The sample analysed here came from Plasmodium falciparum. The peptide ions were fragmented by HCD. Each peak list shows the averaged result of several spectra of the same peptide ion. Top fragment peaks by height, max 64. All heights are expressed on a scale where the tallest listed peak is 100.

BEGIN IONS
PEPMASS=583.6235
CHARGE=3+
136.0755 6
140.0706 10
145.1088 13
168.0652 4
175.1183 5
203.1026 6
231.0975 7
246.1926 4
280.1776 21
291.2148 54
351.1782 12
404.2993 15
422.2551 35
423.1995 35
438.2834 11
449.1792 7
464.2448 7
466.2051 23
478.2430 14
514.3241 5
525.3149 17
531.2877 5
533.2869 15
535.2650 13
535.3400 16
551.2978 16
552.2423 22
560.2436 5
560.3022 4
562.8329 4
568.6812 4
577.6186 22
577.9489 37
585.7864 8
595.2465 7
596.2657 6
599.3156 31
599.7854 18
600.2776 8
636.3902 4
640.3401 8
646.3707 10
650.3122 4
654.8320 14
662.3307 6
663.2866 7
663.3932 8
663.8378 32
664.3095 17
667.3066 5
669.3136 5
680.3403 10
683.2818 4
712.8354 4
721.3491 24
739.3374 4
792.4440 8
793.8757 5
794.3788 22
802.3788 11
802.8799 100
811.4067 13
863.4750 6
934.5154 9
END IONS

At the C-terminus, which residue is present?
The residue is lysine (K).

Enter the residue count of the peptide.
Residue count: 10.

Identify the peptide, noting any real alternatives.
(+144.10)-YDEMK(+144.10)NEEMK(+144.10) (prob. 0.99)

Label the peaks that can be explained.
136.0755 (Y immonium); 145.1088 (whole tag); 280.1776 (a(1)); 291.2148 (y(1)); 422.2551 (y(2)); 423.1995 (b(2)); 478.2430 (b(5) 2+); 533.2869 (y(3)-H2O); 535.2650 (b(6) 2+); 551.2978 (y(3)); 552.2423 (b(3)); 577.6186 (precursor-H2O 3+); 577.9489 (precursor-NH3 3+); 599.3156 (y(7) 2+); 599.7854 (b(7) 2+); 600.2776 (b(7) 2+ M+1); 654.8320 (y(8)-H2O 2+); 662.3307 (y(4)-H2O); 663.8378 (y(8) 2+); 664.3095 (b(8) 2+); 680.3403 (y(4)); 683.2818 (b(4)); 712.8354 (y(9)-NH3 2+); 721.3491 (y(9) 2+); 794.3788 (y(5))